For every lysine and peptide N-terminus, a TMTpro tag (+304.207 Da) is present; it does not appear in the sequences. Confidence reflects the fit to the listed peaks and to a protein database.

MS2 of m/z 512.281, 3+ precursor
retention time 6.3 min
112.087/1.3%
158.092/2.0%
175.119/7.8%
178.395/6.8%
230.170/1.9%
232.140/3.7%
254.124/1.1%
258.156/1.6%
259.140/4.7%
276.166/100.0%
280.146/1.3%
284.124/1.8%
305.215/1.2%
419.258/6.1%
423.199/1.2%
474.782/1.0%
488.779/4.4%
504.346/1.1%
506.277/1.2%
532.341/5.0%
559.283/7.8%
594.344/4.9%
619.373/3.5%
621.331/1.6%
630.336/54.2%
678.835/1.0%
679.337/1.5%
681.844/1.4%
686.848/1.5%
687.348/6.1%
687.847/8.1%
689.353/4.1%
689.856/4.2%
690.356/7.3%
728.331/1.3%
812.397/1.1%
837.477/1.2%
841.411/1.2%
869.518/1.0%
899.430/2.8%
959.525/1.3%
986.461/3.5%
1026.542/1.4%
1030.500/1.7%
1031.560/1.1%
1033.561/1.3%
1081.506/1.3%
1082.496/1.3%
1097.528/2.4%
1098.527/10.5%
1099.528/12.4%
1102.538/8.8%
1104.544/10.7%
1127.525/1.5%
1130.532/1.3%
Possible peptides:
- NISSNRPADTR	99%
Cleavages seen: 6 of 10
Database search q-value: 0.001
Taxon: Saccharomyces cerevisiae
Fragment ions:
imm(R-NH3)	112.087
y1-NH3	158.092
y1	175.119
y2-H2O	258.156
y2-NH3	259.140
y2	276.166
y5 2+	280.146
PAD internal	284.124
whole tag	305.215
b1	419.258
b6 2+	488.779
a2	504.346
parent-H2O 3+	506.277
b2	532.341
y5	559.283
b3	619.373
b9-H2O 2+	621.331
b9 2+	630.336
y7-NH3	812.397
y8-NH3	899.430
b6-NH3	959.525
y9-NH3	986.461

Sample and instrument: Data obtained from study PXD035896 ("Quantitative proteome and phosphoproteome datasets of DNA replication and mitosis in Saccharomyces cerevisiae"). Taxon: Saccharomyces cerevisiae. Conditions of this sample: strain: W303; material: cells; genotype: wild type; medium: YEPD (yeast extract, peptone, glucose); method: TMT isobaric labelling. Protease for the digest: trypsin. Frag. method: HCD.